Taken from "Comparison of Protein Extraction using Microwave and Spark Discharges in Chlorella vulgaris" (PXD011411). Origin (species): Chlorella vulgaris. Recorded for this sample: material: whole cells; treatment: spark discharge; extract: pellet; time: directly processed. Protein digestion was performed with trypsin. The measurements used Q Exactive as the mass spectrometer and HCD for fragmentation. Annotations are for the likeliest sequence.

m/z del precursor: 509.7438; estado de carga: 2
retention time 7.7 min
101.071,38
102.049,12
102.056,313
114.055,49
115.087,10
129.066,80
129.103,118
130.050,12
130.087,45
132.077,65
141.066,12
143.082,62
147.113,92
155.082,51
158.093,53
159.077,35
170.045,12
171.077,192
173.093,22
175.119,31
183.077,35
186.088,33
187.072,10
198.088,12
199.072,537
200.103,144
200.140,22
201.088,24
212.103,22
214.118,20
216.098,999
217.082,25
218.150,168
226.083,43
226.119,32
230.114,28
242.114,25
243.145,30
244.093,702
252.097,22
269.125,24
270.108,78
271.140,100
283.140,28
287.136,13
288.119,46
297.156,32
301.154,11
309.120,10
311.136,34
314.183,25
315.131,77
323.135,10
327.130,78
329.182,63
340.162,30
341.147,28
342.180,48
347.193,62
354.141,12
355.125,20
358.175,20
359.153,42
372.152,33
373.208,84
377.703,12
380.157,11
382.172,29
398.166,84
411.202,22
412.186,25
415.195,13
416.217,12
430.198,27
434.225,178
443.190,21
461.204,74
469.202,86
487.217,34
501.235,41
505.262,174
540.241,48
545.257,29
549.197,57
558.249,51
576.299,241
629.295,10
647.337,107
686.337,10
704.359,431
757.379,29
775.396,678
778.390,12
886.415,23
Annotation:
- y1, 147.11
- y2, 218.15
- y3, 347.19
- y4, 434.23
- y5, 505.26
- y6, 576.30
- y7, 647.34
- y8, 704.36
- y9, 775.40
- b2, 244.09
- b3, 315.13
- b4, 372.15
- b5, 443.19
- y1-H2O, 129.10
- y1-NH3, 130.09
- y2-H2O, 200.14
- y3-H2O, 329.18
- y4-H2O, 416.22
- y9-H2O, 757.38
- b2-H2O, 226.08
- b4-H2O, 354.14
- a2, 216.10
- a3, 287.14
- a5, 415.20
- parent-NH3 2+, 501.24
- AG-CO internal, 101.07
- AA-CO internal, 115.09
- AG internal, 129.07
- AS-H2O internal, 141.07
- AA internal, 143.08
- AS internal, 159.08
- EA-CO internal, 173.09
- EA-H2O internal, 183.08
- SE-H2O internal, 199.07
- AGA internal, 200.10
- EA internal, 201.09
- AAS-H2O internal, 212.10
- AAA internal, 214.12
- SE internal, 217.08
- AAS internal, 230.11
- ASE-H2O internal, 270.11
- AGAA internal, 271.14
- ASE internal, 288.12
- AAAS internal, 301.15
- imm. E, 102.06
ID: (cam)-GEAGAAASEAK
Match confidence: 50%
Also possible: GE(cam)AGAAASEAK (prob. 20%)
Precursor neutral mass: 1017.473 Da